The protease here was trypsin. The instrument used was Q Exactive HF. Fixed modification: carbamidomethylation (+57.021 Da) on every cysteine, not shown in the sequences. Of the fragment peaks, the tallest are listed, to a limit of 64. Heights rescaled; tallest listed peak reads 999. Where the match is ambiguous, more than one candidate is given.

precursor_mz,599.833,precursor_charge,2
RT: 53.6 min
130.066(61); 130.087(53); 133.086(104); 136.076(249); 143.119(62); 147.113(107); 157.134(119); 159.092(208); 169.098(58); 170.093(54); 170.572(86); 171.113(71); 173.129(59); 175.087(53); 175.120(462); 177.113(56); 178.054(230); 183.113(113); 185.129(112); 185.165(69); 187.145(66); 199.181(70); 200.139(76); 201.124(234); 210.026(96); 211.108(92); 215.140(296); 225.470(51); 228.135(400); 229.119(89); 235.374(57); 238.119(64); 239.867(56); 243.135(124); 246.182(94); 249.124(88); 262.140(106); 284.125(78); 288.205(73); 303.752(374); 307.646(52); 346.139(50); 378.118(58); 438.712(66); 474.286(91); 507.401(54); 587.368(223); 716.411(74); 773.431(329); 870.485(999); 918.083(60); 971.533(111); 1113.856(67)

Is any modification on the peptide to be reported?
No modification to report.

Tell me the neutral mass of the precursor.
A neutral mass of 1197.651 Da follows from (m/z − 1.00728) × 2.

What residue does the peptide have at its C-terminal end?
R (arginine).

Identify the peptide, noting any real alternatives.
LNTPGELWIR
Estimated confidence: 0.99
Other contenders: n/a

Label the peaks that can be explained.
imm W (159.092), y1 (175.120), a2 (200.139), b2-NH3 (211.108), EL-CO internal (215.140), b2 (228.135), EL internal (243.135), PGE internal (284.125), y2 (288.205), y3 (474.286), y4 (587.368), y5 (716.411), y6 (773.431), y7 (870.485), y8 (971.533)

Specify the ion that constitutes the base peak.
The annotation at m/z 870.485 is y7, which stands for the last 7 residues (PGELWIR), charge 1+.

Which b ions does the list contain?
b2.

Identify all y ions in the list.
y1, y2, y3, y4, y5, y6, y7 and y8.